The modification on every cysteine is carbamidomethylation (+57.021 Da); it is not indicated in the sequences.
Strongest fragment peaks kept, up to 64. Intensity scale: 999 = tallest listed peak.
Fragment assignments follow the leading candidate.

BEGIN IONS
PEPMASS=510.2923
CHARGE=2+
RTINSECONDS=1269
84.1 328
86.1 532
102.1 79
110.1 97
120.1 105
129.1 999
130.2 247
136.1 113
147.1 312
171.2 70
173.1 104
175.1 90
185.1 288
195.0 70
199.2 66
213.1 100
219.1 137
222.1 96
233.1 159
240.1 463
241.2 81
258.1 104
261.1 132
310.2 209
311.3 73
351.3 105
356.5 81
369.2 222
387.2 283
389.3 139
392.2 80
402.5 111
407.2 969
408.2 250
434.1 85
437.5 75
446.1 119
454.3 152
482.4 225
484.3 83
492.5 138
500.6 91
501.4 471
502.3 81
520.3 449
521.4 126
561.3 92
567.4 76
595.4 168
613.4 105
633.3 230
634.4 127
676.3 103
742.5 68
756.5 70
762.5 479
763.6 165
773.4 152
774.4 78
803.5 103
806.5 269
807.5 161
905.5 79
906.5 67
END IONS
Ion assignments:
mz,ion
147.1,y1
310.2,y2
407.2,y3
520.3,y4
633.3,y5
762.5,y6
446.1,y7²⁺
258.1,b2
387.2,b3
613.4,b5
129.1,y1-H2O
389.3,y3-H2O
240.1,b2-H2O
369.2,b3-H2O
482.4,b4-H2O
595.4,b5-H2O
102.1,a1
501.4,p-H2O²⁺
86.1,imm L/I
136.1,imm Y
408.2,y3+i
521.4,y4+i
634.4,y5+i
763.6,y6+i
Best candidate: EKEILPYK
Confidence: very high, 99%
Other contenders: none in contention
Modified residues: none
Theoretical neutral mass: 1018.5699 Da
Error: +0.1 ppm
Bonds covered: 7 of 7
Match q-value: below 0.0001
From protein: Heat shock protein (TGME49_251780, A0A125YYP6)
Residues: 190-197
Species: Toxoplasma gondii
Residues whose order the peaks leave open: none

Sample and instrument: The material is from Toxoplasma gondii. The peptides result from digestion with trypsin. The mass spectrometer used for acquisition was Orbitrap Eclipse. MS2 resolution: low (0.5 m/z tolerance).